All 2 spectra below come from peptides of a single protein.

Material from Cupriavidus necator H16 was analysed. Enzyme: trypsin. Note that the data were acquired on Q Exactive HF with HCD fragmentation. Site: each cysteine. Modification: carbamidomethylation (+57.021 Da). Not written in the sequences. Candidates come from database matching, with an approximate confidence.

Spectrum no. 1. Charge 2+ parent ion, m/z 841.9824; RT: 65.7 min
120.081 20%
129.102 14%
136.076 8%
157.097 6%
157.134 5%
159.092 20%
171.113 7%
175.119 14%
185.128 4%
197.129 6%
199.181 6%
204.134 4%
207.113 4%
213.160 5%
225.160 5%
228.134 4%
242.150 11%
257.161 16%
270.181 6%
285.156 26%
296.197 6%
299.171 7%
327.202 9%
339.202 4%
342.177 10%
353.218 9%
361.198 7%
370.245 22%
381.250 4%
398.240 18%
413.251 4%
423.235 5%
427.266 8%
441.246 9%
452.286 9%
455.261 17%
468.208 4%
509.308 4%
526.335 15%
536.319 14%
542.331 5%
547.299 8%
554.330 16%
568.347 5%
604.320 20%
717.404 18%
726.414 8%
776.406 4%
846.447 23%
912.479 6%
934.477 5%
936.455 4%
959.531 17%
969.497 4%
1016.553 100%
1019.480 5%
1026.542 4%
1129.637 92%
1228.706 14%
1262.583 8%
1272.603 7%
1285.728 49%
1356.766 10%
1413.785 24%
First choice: GVIGAGVIGLELGSVWR
Posterior probability: 99%
Fragment assignments: 129.102 a2, 157.097 b2, 159.092 imm. W, 171.113 int. IG, 175.119 y1, 213.160 int. VI, 228.134 int. AGV, 242.150 int. IGA, 270.181 b3, 285.156 int. GAGV, 299.171 int. IGAG, 327.202 b4, 361.198 y2, 370.245 a5, 398.240 b5, 427.266 a6, 455.261 b6, 526.335 a7, 536.319 b7-H2O, 547.299 y4, 554.330 b7, 604.320 y5, 717.404 y6, 846.447 y7, 959.531 y8, 1016.553 y9, 1129.637 y10, 1228.706 y11, 1285.728 y12, 1356.766 y13, 1413.785 y14

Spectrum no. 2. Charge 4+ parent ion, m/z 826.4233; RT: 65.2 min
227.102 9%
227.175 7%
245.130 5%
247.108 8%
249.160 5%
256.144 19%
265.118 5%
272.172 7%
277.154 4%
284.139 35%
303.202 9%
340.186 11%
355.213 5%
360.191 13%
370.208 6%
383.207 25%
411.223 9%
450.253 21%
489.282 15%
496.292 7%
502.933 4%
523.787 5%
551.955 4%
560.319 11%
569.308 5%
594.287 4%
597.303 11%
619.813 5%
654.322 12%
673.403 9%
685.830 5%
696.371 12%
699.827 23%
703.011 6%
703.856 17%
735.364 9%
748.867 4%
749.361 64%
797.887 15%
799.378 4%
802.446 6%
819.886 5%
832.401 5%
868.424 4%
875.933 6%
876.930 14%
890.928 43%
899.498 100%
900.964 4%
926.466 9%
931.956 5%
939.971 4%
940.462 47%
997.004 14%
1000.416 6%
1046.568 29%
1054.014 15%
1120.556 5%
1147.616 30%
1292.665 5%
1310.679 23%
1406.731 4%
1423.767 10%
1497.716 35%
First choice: IAGQKPHIDYN[Deamidated]CVPWVIYTFPEIAWVGK
Posterior probability: 90%
Fragment assignments: 227.102 int. PE, 245.130 int. FP, 247.108 int. YT-H2O, 249.160 int. IY-CO, 256.144 int. PW-CO, 265.118 int. YT, 277.154 int. IY, 284.139 int. PW, 303.202 y3, 340.186 int. PEI, 370.208 b4, 383.207 int. VPW, 411.223 int. PEIA, 450.253 y8++, 489.282 y4, 496.292 int. PWVI, 523.787 y9++, 560.319 y5, 594.287 b15+++, 597.303 int. PEIAW, 619.813 b11++, 673.403 y6, 696.371 int. PEIAWV, 699.827 b12++, 749.361 b13++, 797.887 b14++, 802.446 y7, 890.928 b15++, 899.498 y8, 931.956 b16-NH3++, 940.462 b16++, 997.004 b17++, 1046.568 y9, 1120.556 b19-NH3++, 1147.616 y10, 1292.665 y11-H2O, 1310.679 y11, 1406.731 y12-NH3, 1423.767 y12, 1497.716 b13

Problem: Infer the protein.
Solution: Dihydrolipoyl dehydrogenase (odhL, P52992).

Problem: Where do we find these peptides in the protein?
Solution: GVIGAGVIGLELGSVWR (186-202), IAGQKPHIDYNCVPWVIYTFPEIAWVGK (343-370).

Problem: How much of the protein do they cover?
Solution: Sequence coverage: 45/474 residues, 9%.